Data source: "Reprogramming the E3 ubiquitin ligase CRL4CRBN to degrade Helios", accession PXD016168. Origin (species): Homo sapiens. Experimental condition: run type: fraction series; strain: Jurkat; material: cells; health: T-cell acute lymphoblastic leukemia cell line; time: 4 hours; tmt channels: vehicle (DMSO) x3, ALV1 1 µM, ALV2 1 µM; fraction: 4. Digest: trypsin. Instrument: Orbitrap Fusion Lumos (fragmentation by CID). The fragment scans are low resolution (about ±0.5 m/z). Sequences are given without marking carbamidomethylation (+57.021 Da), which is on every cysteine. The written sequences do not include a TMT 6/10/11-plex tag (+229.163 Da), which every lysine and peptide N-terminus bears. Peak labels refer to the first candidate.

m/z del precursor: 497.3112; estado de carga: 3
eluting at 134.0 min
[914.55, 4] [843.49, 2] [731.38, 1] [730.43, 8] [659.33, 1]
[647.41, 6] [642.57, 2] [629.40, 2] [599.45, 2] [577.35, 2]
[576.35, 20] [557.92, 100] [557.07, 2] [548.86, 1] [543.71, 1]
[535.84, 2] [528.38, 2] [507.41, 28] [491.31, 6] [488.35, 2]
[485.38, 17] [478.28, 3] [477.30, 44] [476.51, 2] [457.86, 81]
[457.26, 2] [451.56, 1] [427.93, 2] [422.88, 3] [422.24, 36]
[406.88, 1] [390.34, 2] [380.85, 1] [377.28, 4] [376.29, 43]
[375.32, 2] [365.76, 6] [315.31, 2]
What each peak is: y_1 at 376.29; y_2 at 477.30; y_3 at 576.35; y_4 at 647.41; b_5 at 659.33; b_6 at 730.43; b_6^2 at 365.76; b_7 at 843.49; b_7^2 at 422.24; b_8 at 914.55; b_8^2 at 457.86; b_9^2 at 507.41; b_10^2 at 557.92; y_4-H2O at 629.40; b_3-H2O at 457.26; precursor-H2O^3 at 491.31; y_1 iso1 at 377.28; y_2 iso1 at 478.28; y_3 iso1 at 577.35; b_6 iso1 at 731.38
Top candidate: GGMALALAVTK, 0.99
Mods: only the fixed ones
Chemical formula: C61[13C]8H122N14[15N]2O17S
Monoisotopic mass: 1488.9104 Da
Error: +0.9 ppm
Intensity explained: 90%
Backbone bonds with an ion: 6 of 10
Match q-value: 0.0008
Protein match: RNA-binding protein RO60 (RO60, P10155)
Protein positions: 160-170
Organism: Homo sapiens
Stretches of unproven order: G1-L5